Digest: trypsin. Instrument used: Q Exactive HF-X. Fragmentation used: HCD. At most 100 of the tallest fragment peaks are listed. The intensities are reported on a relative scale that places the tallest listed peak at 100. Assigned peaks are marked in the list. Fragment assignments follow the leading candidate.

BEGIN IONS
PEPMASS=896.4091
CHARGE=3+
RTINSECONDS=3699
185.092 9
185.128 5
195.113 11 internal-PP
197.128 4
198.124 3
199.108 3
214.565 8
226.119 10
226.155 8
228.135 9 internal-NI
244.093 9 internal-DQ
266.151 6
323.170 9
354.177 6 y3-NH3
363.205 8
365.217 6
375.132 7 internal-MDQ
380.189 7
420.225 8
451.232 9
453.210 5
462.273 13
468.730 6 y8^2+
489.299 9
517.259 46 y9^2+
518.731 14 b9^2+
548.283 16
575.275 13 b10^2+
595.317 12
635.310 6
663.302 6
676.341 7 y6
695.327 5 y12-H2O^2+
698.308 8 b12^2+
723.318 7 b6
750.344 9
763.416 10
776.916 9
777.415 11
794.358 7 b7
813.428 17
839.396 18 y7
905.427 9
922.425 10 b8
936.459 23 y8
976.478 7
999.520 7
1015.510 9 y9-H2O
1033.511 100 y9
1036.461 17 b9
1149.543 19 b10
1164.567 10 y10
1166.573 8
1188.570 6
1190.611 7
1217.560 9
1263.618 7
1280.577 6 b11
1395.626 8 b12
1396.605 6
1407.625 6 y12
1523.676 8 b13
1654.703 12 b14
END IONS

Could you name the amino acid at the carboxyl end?
K (lysine).

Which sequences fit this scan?
VGDWQHAQNIMDQMPPYYAASHK
ID confidence: very high, 99%
Alternative assignments: none

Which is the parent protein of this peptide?
THO complex subunit 2 (Thoc2, B1AZI6), residues 355 to 377.

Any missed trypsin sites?
None present.